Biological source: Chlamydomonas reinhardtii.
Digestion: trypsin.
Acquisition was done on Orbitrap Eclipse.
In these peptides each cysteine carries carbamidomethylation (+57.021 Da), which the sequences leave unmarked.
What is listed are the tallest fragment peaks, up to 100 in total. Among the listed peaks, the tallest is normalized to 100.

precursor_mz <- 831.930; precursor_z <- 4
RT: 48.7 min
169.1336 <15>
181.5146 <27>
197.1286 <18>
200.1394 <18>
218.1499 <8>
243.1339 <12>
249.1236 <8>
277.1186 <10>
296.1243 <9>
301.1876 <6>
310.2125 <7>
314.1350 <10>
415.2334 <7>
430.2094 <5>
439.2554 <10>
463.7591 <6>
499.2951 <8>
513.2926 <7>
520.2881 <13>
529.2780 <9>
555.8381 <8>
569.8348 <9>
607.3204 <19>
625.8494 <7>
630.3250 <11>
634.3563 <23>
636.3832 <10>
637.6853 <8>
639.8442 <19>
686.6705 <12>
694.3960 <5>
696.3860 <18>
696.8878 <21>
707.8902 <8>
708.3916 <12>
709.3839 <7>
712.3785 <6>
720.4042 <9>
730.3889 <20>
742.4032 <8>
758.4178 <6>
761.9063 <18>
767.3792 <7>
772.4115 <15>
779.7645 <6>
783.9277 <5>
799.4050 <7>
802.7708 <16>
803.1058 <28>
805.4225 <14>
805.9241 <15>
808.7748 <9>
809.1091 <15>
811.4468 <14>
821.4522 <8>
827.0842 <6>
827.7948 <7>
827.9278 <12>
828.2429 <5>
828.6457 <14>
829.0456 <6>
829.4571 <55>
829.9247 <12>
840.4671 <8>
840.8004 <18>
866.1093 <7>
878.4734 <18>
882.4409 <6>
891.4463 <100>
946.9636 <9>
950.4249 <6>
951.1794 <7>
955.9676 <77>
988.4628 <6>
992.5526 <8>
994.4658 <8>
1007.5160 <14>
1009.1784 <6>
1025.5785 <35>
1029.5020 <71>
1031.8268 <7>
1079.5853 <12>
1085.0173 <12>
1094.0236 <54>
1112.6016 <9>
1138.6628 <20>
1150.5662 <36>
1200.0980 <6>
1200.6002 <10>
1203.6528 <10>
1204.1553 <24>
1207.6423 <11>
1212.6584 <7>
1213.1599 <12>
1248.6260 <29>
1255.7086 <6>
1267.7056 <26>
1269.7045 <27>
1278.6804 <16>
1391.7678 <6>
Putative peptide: AKTPFGQVPVLEFEDGSMLAQSGAIDRYVAK [confident]
Chemical formula: C149H234N38O46S
Calculated monoisotopic mass: 3323.6860 Da
Intensity explained: 67%
Backbone bonds with an ion: 20 of 30
Order not shown by the fragments: A1-K2, P4-Q7, G23-D26, R27-V29, A30-K31
Ions assigned: 891.4463 -> y17++ | 955.9676 -> y18++ | 1029.5020 -> y19++ | 829.4571 -> b8+ | 1094.0236 -> y20++ | 1150.5662 -> y21++ | 1025.5785 -> b10+ | 1248.6260 -> y23++ | 1267.7056 -> b12+ | 634.3563 -> b12++ | 696.8878 -> y13++ isotope | 1138.6628 -> b11+ | 730.3889 -> b7+ | 639.8442 -> y12++ | 197.1286 -> internal VP | 761.9063 -> y14++ | 200.1394 -> b2+ | 696.3860 -> y13++ | 1278.6804 -> y12+ | 805.9241 -> y15++ isotope | 772.4115 -> b14++ | 169.1336 -> internal VP-CO | 811.4468 -> b8-H2O+ | 805.4225 -> y15++ | 1085.0173 -> y20-H2O++ | 1079.5853 -> y10+ | 829.9247 -> b15++ | 686.6705 -> y19+++ | 708.3916 -> b13++ isotope | 243.1339 -> internal LE | 1207.6423 -> y11+ | 277.1186 -> internal EF | 1200.6002 -> y22++ isotope | 439.2554 -> internal PVLE | 636.3832 -> y5+ | 529.2780 -> internal PFGQV | 946.9636 -> y18-H2O++ | 569.8348 -> b11++ | 249.1236 -> internal EF-CO | 992.5526 -> y9+ | 707.8902 -> b13++ | 218.1499 -> y2+ | 415.2334 -> b8++ | 310.2125 -> internal PVL | 513.2926 -> b10++ | 767.3792 -> y21+++ | 625.8494 -> b12-NH3++ | 882.4409 -> y17-H2O++ | 712.3785 -> b7-H2O+ | 1200.0980 -> y22++ | 301.1876 -> b3+ | 463.7591 -> b9++ | 1391.7678 -> y13+ | 430.2094 -> internal PFGQ